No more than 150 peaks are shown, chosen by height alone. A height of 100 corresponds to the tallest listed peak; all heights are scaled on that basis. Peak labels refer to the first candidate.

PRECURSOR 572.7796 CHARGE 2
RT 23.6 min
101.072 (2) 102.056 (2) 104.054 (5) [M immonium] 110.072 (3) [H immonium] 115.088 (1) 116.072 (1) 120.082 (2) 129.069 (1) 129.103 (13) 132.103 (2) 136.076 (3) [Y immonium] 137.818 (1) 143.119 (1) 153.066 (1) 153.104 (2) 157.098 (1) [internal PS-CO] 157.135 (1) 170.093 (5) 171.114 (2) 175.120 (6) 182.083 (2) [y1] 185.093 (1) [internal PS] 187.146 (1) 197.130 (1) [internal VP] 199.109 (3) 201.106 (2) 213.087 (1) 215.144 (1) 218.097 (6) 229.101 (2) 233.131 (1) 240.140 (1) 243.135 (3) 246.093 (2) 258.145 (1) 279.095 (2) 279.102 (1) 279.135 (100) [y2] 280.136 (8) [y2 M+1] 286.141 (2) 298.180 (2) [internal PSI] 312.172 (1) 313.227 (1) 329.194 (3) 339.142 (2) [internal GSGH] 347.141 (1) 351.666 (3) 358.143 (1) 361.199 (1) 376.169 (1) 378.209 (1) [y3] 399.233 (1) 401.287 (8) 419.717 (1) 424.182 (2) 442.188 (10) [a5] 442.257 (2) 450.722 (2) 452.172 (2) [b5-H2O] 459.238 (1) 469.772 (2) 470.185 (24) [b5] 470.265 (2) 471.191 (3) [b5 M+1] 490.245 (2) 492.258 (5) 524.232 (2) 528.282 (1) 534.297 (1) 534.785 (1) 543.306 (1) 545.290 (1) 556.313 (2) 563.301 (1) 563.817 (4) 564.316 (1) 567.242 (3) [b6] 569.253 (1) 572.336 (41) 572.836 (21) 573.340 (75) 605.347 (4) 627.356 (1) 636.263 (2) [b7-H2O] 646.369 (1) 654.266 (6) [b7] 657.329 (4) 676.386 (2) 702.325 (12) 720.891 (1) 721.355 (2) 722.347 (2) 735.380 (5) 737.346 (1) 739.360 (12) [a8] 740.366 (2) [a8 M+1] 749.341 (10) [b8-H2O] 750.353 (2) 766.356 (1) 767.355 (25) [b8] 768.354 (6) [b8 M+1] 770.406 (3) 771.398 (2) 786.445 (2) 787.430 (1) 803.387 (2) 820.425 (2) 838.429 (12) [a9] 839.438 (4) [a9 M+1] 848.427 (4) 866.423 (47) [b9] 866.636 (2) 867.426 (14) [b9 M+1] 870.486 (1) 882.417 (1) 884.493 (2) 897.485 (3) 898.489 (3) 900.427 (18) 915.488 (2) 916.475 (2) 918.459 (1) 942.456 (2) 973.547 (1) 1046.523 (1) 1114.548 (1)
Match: MGSGHPSIVPY
Certainty: 99%
Chemical formula: C51H77N13O15S
Monoisotopic mass: 1143.5383 Da
Error: +5.6 ppm
Bonds covered: 6 of 10
Neutral mass: 1143.545 Da
Peptide ends: one end was not made by the enzyme
Residues the ladder does not order: M1-H5

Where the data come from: The sample derives from Desulfofundulus sp. TPOSR. The sample: strain: TPOSR (DSM 110707); genome: GCF_011393055.1; material: cells; treatment: methanol (20 mM) as electron donor; time: mid-exponential phase. The enzyme used for digestion was trypsin. Spectra from Orbitrap Exploris 480, fragmentation method HCD.